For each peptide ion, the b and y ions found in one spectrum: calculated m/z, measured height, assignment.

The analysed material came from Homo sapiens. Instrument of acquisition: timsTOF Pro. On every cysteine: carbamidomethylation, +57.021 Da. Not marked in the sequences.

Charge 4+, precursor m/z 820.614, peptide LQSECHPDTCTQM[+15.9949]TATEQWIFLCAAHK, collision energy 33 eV
242.15/72 <b2>
355.21/77 <y3>
423.72/100 <y7 2+>
426.25/82 <y4>
573.30/54 <y9 2+>
586.28/47 <y5>
665.26/61 <b11 2+>
699.36/68 <y6>
752.37/80 <y12 2+>
802.81/39 <b13 2+>
846.43/26 <y7>
911.93/64 <y15 2+>
939.38/40 <b16 2+>
959.51/64 <y8>
967.39/75 <b8>
1067.93/79 <b18 2+>
1068.44/30 <b9>

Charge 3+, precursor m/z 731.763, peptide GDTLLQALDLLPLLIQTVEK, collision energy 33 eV
274.10/38 <b3>
276.16/36 <y2>
387.19/38 <b4>
415.75/32 <y7 2+>
476.27/31 <y4>
500.27/43 <b5>
520.82/83 <y9 2+>
577.36/43 <y10 2+>
604.33/100 <y5>
628.33/34 <b6>
699.37/38 <b7>
717.41/71 <y6>
812.45/29 <b8>
830.50/79 <y7>
927.48/69 <b9>
943.58/34 <y8>
1040.56/19 <b10>
1040.64/60 <y9>
1068.63/16 <y19 2+>
1153.65/23 <b11>
1153.72/15 <y10>
1250.70/15 <b12>
1381.83/21 <y12>

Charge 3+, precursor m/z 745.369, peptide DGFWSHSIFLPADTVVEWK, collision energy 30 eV
333.19/100 <y2>
462.23/62 <y3>
522.77/84 <y9 2+>
539.24/60 <b9 2+>
561.30/33 <y4>
644.31/48 <b11 2+>
652.85/83 <y11 2+>
660.37/6 <y5>
761.42/39 <y6>
787.87/72 <b14 2+>
817.33/39 <b7>
876.45/17 <y7>
947.48/54 <y8>
957.99/34 <y16 2+>
1044.50/79 <b18 2+>
1044.54/26 <y9>
1077.48/56 <b9>
1190.56/7 <b10>

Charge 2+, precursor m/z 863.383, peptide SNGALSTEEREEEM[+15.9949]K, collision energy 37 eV
530.26/100 <b6>
837.38/62 <y6>
966.42/46 <y7>
1283.54/52 <y10>
1396.63/51 <y11>

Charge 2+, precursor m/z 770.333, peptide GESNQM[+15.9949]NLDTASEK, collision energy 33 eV
274.10/68 <b3>
276.16/17 <y2>
363.19/46 <y3>
434.22/58 <y4>
516.20/100 <b5>
535.27/21 <y5>
650.30/53 <y6>
663.24/47 <b6>
763.38/49 <y7>
877.43/47 <y8>
1024.46/61 <y9>
1106.44/62 <b10>
1152.52/7 <y10>